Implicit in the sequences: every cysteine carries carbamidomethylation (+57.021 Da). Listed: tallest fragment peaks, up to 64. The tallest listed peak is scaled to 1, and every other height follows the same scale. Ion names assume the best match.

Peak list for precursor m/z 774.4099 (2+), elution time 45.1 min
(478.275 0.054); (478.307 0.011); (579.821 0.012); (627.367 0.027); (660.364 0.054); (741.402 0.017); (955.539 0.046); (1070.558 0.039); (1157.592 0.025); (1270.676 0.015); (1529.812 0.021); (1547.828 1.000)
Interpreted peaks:
478.275,y4
660.364,y12++
741.402,b7
955.539,b9
1070.558,b10
1157.592,b11
1270.676,b12
1547.828,parent
Candidates:
1. LDLAGRDLTDSLMK (prob. 0.90)
Modifications: none | Formula: C65H114N18O23S | Calculated monoisotopic mass: 1546.8025 Da | Species: Arabidopsis thaliana

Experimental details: The sample derives from Arabidopsis thaliana. Experimental condition: material: seedlings; time: 10 days; extract: anti-GFP immunoprecipitation. Peptides were produced with trypsin as the protease. Mass spectrometer timsTOF Pro, fragmentation CID.